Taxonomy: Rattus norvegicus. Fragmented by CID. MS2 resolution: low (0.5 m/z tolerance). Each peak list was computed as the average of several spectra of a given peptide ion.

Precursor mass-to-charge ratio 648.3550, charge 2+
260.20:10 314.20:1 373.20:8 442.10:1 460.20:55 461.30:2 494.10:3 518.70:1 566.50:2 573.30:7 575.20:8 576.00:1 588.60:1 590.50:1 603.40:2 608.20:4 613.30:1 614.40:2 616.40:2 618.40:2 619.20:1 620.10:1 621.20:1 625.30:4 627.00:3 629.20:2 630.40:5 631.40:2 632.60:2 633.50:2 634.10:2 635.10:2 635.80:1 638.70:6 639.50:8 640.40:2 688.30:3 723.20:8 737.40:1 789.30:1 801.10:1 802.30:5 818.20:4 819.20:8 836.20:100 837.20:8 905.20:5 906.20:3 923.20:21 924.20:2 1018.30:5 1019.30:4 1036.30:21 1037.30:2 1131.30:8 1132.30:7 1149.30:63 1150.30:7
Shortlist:
- Q(pyro)PVCTNPLSILK, probability 90%
Mods: cyclisation to pyroglutamate on Q1 | Chemical formula: C58H98N14O17S | Matched intensity: 80% | Backbone bonds with an ion: 5 of 11
Fragment assignments:
- 260.20: y2
- 373.20: y3
- 460.20: y4
- 573.30: y5
- 723.20: b7
- 836.20: b8
- 923.20: b9
- 1036.30: b10
- 1149.30: b11
- 494.10: b5-H2O
- 608.20: b6-H2O
- 818.20: b8-H2O
- 819.20: b8-NH3
- 905.20: b9-H2O
- 1018.30: b10-H2O
- 1131.30: b11-H2O
- 461.30: y4 isotope
- 837.20: b8 isotope
- 924.20: b9 isotope
- 1037.30: b10 isotope
- 1132.30: b11-H2O isotope
- 1150.30: b11 isotope